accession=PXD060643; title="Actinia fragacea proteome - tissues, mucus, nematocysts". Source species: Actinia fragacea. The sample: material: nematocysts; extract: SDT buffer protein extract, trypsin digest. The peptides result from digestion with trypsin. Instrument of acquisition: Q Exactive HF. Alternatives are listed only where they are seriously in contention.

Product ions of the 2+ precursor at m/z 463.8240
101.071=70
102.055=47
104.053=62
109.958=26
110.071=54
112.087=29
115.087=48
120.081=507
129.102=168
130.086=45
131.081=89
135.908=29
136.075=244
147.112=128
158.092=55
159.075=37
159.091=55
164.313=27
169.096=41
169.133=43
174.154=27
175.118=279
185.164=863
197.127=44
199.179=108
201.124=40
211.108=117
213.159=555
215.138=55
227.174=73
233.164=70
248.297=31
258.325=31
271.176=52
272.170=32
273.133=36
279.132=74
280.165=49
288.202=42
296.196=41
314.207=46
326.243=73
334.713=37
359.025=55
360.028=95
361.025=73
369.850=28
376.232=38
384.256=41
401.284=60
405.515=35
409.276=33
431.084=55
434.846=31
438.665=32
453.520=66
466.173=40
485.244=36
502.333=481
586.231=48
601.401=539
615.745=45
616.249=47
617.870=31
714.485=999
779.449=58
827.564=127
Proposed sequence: VLLVTLLR, 99%
PTMs: none | Calculated mass: 925.6324 Da | Mass error: +1.1 ppm | Share of listed intensity explained: 60% | Bonds covered: 7 of 7 | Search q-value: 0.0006 | Measured neutral mass: 925.633 Da | Order taken from the database: none
Peak assignments: 112.087 (imm R-NH3), 158.092 (y1-NH3), 175.118 (y1), 185.164 (a2), 197.127 (TL-H2O internal), 199.179 (LL-CO internal), 201.124 (VT internal), 213.159 (b2), 215.138 (TL internal), 227.174 (LL internal), 271.176 (y2-NH3), 288.202 (y2), 296.196 (LVT-H2O internal), 314.207 (LVT internal), 326.243 (b3), 384.256 (y3-NH3), 401.284 (y3), 502.333 (y4), 601.401 (y5), 714.485 (y6), 827.564 (y7)